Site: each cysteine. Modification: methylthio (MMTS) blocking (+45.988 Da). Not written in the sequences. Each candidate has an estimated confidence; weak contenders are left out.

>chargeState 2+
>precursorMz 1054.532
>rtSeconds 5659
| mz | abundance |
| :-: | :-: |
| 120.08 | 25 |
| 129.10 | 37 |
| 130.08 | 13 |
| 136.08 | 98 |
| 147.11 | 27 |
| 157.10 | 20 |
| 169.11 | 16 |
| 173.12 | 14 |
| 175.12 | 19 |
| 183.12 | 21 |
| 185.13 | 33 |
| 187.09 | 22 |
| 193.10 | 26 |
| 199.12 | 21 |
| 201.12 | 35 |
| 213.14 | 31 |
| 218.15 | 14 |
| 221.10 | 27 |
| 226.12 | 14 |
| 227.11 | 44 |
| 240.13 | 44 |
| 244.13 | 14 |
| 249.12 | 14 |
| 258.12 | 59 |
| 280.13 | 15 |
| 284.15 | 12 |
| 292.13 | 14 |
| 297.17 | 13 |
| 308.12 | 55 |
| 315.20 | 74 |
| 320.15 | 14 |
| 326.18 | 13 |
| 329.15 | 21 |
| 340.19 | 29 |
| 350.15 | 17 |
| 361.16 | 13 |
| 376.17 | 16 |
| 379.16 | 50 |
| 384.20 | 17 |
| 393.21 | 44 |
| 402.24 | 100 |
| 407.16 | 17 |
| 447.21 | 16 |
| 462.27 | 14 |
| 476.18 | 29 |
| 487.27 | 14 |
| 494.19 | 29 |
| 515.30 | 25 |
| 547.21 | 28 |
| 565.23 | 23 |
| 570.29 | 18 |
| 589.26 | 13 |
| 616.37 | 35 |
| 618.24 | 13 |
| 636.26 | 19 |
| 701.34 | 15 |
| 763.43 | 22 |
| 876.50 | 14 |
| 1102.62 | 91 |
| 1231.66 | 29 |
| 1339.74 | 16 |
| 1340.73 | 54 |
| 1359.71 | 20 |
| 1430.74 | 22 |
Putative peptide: ISGYADAAQEPELFTISPAK, near certain, 99%
Molecular formula: C95H146N22O32; Calculated monoisotopic mass: 2107.0474 Da; Intensity explained: 46%; Cleavages seen: 11 of 19; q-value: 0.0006; Observed mass: 2107.049 Da
What each peak is:
120.08  immonium F
129.10  y1-H2O
136.08  immonium Y
147.11  y1
201.12  b2
218.15  y2
240.13  b3-H2O
308.12  internal SGY
315.20  y3
340.19  internal PEL
379.16  internal SGYA
402.24  y4
589.26  b6-H2O
616.37  y6
763.43  y7
1102.62  y10
1231.66  y11
1359.71  y12
1430.74  y13

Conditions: The biological material was derived from Solanum tuberosum. The study compares tuber proteomes of potato cultivars and diploid Solanum hybrid clones that are highly resistant or susceptible to the soft-rot bacterium Dickeya solani. Tubers were wounded and inoculated with bacteria, mock-inoculated with water, or left intact, and sampled 8 hours later for label-free proteomics. Lyophilized tuber tissue solubilized in ammonium bicarbonate/SDS, acetone precipitated, Lys-C and trypsin digested; nanoACQUITY BEH C18 nano-LC (5-35% acetonitrile, 180 min) coupled to Q Exactive, data-dependent MS/MS. Digestion protease: trypsin. The instrument was Q Exactive.